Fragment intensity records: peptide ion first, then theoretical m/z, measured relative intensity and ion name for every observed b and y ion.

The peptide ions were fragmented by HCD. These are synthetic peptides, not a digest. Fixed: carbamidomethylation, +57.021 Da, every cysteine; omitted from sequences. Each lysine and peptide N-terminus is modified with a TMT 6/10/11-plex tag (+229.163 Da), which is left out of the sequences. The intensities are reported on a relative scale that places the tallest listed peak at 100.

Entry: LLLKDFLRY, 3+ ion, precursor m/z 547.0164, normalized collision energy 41
182.081(4) y1
338.182(2) y2
343.254(21) b1
451.266(3) y3
456.338(24) b2
463.844(12) b4²⁺
521.357(100) b5²⁺
569.422(10) b3
592.355(5) y7²⁺
594.891(31) b6²⁺
598.335(42) y4
648.898(11) y8²⁺
651.433(16) b7²⁺
713.362(5) y5
1070.620(4) y6
1183.704(3) y7

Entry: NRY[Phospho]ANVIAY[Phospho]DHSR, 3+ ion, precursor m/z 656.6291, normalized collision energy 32
175.119(21) y1
250.661(4) b2²⁺
262.151(18) y2
344.213(4) b1
372.176(3) b3²⁺
379.137(2) y5²⁺
399.210(92) y3
407.694(8) b4²⁺
414.655(11) y6²⁺
464.716(56) b5²⁺
471.197(14) y7²⁺
514.250(100) b6²⁺
520.732(3) y8²⁺
570.792(74) b7²⁺
606.310(30) b8²⁺
613.272(2) y10²⁺
727.825(9) b9²⁺
743.344(2) b3
757.266(21) y5
785.339(75) b10²⁺
814.381(2) b4
828.304(60) y6
853.868(7) b11²⁺
897.384(9) b12²⁺
928.424(7) b5
941.388(35) y7
1027.492(11) b6
1040.456(5) y8
1140.576(4) b7
1154.499(2) y9

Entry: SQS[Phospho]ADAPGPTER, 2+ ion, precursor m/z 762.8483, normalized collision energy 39
175.119(33) y1
304.162(4) y2
317.202(19) b1
445.261(12) b2
502.262(6) y4
559.283(5) y5
656.336(26) y6
727.373(100) y7
798.323(7) b5
842.400(4) y8
869.360(4) b6
913.437(8) y9

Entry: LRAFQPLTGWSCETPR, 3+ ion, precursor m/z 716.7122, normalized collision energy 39
175.119(21) y1
250.181(16) b2²⁺
272.172(33) y2
285.700(7) b3²⁺
343.254(7) b1
359.234(19) b4²⁺
373.219(31) y3
423.263(89) b5²⁺
471.790(100) b6²⁺
499.355(4) b2
502.262(9) y4
528.332(47) b7²⁺
578.856(20) b8²⁺
607.366(32) b9²⁺
662.293(17) y5
743.922(9) b11²⁺
749.325(48) y6
823.937(4) b12²⁺
845.519(37) b5
888.459(8) b13²⁺
935.404(14) y7
938.982(2) b14²⁺
942.572(2) b6
987.509(3) b15²⁺
992.425(40) y8
1055.656(5) b7
1093.473(46) y9
1156.704(2) b8
1206.557(9) y10
1213.725(7) b9
1303.610(14) y11